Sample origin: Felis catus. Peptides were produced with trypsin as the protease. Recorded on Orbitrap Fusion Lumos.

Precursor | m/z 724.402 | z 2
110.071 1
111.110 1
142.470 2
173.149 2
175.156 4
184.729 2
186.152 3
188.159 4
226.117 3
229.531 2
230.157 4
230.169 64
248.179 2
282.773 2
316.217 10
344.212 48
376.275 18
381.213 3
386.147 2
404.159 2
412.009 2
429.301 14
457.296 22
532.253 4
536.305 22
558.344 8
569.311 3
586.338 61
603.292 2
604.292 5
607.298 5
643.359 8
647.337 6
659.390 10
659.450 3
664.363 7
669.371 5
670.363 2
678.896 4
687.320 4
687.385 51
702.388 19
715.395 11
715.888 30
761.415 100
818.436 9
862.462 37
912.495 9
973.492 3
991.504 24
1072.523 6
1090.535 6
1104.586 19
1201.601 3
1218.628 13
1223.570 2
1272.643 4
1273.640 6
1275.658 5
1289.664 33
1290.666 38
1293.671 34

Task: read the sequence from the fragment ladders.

Neutral precursor mass: 1446.789 Da, from m/z 724.402 at charge 2+.

y series from the C-terminal end, starting value H2O + H+ (19.018):
y1 376.275: +357.257 = K(+229.16)
y2 536.305: +160.030 = C(+57.02)
y3 664.363: +128.058 = Q
y4 761.415: +97.052 = P
y5 862.462: +101.047 = T
y6 991.504: +129.042 = E
y7 1104.586: +113.082 = L/I
Intact peptide (MH+) less the final y ion: 343.21 = N with the terminal +229.16

b ions read from the N-terminal end; the starting point is a proton (1.007):
b1 344.212: +343.205 = N with the terminal +229.16
b2 457.296: +113.084 = L/I
b3 586.338: +129.042 = E
b4 687.385: +101.047 = T
b6 912.495: +225.110 = possibly P + Q (order not shown)
b7 1072.523: +160.028 = C(+57.02)
Going from the last b ion to the whole peptide (MH+ minus water): 357.26 = K(+229.16)

Calculated mass 1446.791 Da; matched peptide (tmt)-NLETPQC(cam)K(tmt). The mass differences alone cannot distinguish L from I.

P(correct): 99%
Peak annotations: 226.117 int PQ; 230.169 cleaved tag; 316.217 a1; 344.212 b1; 376.275 y1; 381.213 y4(2+); 386.147 int PQC(cam); 429.301 a2; 457.296 b2; 536.305 y2; 558.344 a3; 569.311 b3-NH3; 586.338 b3; 647.337 y3-NH3; 659.390 a4; 664.363 y3; 669.371 b4-H2O; 670.363 b4-NH3; 687.385 b4; 715.395 prec-H2O(2+); 715.888 prec-NH3(2+); 761.415 y4; 862.462 y5; 912.495 b6; 973.492 y6-H2O; 991.504 y6; 1072.523 b7; 1104.586 y7